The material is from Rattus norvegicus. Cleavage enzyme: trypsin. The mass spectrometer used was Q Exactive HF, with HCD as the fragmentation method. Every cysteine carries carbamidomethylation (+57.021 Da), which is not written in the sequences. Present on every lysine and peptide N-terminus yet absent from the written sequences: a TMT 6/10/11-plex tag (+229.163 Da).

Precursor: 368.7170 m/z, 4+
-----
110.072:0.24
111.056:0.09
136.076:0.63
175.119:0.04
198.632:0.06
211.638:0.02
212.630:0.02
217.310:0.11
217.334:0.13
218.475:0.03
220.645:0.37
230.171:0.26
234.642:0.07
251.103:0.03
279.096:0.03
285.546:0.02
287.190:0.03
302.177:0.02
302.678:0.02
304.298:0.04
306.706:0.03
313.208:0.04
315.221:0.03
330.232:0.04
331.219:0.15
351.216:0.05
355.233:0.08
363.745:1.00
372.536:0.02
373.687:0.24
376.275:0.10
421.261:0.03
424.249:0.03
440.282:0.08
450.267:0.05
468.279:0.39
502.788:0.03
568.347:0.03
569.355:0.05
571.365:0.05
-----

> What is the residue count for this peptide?
It contains 8 residues.

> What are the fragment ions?
110.072 (H immonium) | 136.076 (Y immonium) | 230.171 (tag ion) | 234.642 (b2^2+) | 251.103 (internal-YD-CO) | 279.096 (internal-YD) | 306.706 (y3-NH3^2+) | 315.221 (y3^2+) | 331.219 (b1) | 351.216 (internal-PPR) | 355.233 (y4-NH3^2+) | 363.745 (y4^2+) | 373.687 (b4^2+) | 376.275 (y1) | 421.261 (y5^2+) | 440.282 (a2) | 450.267 (b2-H2O) | 468.279 (b2) | 502.788 (y6^2+)

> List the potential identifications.
THYDPPRK
Estimated probability: 0.99

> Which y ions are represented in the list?
y1, y3, y4, y5 and y6.

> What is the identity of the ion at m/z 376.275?
The annotation at m/z 376.275 is y1, which stands for the last residue (K), charge 1+.

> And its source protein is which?
Heterogeneous nuclear ribonucleoprotein H (Hnrnph1, Q8VHV7), residues 193 to 200 (not unique: other genes encoding it, 1).